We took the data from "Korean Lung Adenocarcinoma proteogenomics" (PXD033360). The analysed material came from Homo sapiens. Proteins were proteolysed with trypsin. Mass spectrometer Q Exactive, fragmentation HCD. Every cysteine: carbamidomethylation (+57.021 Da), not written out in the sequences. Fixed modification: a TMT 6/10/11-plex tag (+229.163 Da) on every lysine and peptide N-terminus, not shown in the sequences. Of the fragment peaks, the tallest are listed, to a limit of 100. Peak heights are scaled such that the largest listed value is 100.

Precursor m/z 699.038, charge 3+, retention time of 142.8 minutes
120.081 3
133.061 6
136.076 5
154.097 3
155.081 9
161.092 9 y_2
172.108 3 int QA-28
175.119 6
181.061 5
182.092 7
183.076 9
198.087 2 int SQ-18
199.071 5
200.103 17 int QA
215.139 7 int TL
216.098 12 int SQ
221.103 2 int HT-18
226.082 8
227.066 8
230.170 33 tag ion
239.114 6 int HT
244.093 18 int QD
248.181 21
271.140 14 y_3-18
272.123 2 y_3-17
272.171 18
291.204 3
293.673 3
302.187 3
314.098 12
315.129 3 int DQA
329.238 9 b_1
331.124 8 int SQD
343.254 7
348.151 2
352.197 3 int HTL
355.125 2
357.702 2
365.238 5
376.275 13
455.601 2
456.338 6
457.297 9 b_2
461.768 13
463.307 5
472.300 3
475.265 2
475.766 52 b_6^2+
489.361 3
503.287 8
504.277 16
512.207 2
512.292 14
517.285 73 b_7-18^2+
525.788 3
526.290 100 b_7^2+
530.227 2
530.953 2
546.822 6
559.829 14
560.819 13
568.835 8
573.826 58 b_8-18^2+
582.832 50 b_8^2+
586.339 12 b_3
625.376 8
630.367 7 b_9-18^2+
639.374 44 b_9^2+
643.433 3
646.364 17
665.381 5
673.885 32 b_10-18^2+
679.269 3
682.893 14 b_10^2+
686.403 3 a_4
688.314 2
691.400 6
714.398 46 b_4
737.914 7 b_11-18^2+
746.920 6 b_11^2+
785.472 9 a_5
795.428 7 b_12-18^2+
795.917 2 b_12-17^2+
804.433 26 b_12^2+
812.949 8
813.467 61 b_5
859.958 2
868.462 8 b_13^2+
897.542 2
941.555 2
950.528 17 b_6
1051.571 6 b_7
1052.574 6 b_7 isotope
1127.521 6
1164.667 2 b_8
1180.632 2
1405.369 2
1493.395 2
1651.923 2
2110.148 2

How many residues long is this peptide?
17 amino acid residues.

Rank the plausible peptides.
VQEQVHTLLSQDQAQAA - almost certain, 99%